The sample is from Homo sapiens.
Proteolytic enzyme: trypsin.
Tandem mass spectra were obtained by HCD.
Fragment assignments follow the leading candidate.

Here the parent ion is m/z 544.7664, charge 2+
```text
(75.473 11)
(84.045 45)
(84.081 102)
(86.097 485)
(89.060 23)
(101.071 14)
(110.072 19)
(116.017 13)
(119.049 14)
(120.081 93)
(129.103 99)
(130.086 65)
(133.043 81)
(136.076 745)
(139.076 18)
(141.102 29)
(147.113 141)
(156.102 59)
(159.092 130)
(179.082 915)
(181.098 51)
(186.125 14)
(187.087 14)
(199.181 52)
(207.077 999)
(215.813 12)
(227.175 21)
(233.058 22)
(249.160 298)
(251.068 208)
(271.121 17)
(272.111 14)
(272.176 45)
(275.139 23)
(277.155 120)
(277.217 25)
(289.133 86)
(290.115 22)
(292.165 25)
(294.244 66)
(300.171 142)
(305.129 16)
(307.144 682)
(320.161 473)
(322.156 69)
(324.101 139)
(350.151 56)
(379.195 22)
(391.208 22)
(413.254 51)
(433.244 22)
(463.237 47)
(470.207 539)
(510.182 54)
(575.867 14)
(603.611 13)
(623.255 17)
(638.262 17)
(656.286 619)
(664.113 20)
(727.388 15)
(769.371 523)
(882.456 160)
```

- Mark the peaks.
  {"y1": 147.113, "y2": 307.144, "y3": 470.207, "y4": 656.286, "y5": 769.371, "y6": 882.456, "b1": 207.077, "b2": 320.161, "b3": 433.244, "y1-H2O": 129.103, "y1-NH3": 130.086, "y2-H2O": 289.133, "y2-NH3": 290.115, "a1": 179.082, "a2": 292.165, "int LL-CO": 199.181, "int LL": 227.175, "int LW-CO": 272.176, "int LW": 300.171, "int WY-CO": 322.156, "int YC[Carbamidomethyl]": 324.101, "int WY": 350.151, "int LLW": 413.254, "int LWY": 463.237, "int WYC[Carbamidomethyl]": 510.182, "Imm-K-NH3": 84.081, "Imm-L/I": 86.097, "Imm-C(cam)": 133.043, "Imm-Y": 136.076, "Imm-W": 159.092}

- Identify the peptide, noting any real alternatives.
  [Carbamyl]-YLLWYC[Carbamidomethyl]K (confidence 99%)

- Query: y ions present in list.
  y1, y2, y3, y4, y5 and y6.

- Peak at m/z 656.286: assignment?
  The ion observed at m/z 656.286 is y4. It represents the last 4 residues (WYCK), charge 1+.

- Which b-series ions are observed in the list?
  b1, b2 and b3.